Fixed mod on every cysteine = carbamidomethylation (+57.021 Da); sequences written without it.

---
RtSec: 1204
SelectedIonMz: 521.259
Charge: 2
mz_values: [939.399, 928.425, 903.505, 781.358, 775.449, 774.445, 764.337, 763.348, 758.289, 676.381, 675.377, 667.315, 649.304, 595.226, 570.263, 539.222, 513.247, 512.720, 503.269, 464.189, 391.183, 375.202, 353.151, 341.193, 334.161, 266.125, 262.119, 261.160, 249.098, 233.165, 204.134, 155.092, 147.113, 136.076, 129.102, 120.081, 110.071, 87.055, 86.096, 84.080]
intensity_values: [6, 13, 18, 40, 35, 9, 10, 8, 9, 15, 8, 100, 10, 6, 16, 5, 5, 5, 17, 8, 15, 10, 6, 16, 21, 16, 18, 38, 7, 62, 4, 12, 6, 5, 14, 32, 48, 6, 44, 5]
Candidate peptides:
1. IFNPGGDHGK, probability 0.99
Modified residues: none
Theoretical neutral mass: 1040.5039 Da
Share of listed intensity explained: 75%
Backbone bonds with an ion: 8 of 9
Peptide ends: one end was not made by the enzyme
Stretches of unproven order: G6-D7
Identified fragments: 84.08 immonium K-NH3; 86.10 immonium L/I; 87.06 immonium N; 110.07 immonium H; 120.08 immonium F; 129.10 y1-H2O; 147.11 y1; 204.13 y2; 233.17 a2; 261.16 b2; 262.12 FN internal; 334.16 y7++; 341.19 y3; 375.20 b3; 391.18 y8++; 464.19 PGGDH internal; 513.25 y5; 570.26 y6; 649.30 y7-H2O; 667.32 y7; 763.35 y8-H2O; 764.34 y8-NH3; 781.36 y8; 928.43 y9

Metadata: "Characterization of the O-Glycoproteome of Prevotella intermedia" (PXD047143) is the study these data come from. organism=Prevotella intermedia ATCC 25611 = DSM 20706. Recorded for this sample: strain: ATCC 25611. enzyme=trypsin. MS instrument: Orbitrap Fusion Lumos.